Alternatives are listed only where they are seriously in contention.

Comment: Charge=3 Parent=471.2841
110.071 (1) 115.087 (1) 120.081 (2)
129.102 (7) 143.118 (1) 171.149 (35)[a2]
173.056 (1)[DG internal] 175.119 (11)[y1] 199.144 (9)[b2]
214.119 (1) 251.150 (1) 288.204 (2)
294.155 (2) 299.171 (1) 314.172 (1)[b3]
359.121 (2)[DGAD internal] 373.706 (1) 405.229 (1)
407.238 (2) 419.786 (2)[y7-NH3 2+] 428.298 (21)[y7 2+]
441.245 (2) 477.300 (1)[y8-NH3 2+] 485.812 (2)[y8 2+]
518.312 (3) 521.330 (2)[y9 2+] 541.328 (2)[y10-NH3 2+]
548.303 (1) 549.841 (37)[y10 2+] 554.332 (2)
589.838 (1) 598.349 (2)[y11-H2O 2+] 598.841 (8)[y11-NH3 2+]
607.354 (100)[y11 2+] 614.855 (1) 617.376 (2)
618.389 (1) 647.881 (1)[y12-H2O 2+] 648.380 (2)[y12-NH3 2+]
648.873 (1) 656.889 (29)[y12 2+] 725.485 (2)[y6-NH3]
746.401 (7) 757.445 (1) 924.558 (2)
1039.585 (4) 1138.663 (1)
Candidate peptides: {"VVDGADIGRLLKR": "confident"}
Monoisotopic mass: 1410.8307 Da
Bond coverage: 7 of 12
Source protein: Dihydrolipoamide acetyltransferase component of pyruvate dehydrogenase complex (Amuc_0885, B2UQI3)
Species: Akkermansia muciniphila
Neutral mass: 1410.830 Da
Order not fixed by the main ion series: I7-K12
Probably mixed in: AAAINIIPTTTGAAK, 3+, precursor 471.61. Ions: b3 214.119, b5 441.245, y6 548.303, b6 554.332, y8 746.401

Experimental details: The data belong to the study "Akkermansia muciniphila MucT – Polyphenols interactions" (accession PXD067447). The sample under study is from Akkermansia muciniphila ATCC BAA-835. Sample conditions: strain: MucT (ATCC BAA-835); material: cells; medium: basal medium; treatment: vehicle control; time: 21 h. Digestion of the proteins employed trypsin. Spectra were recorded on Orbitrap Exploris 480 using HCD fragmentation.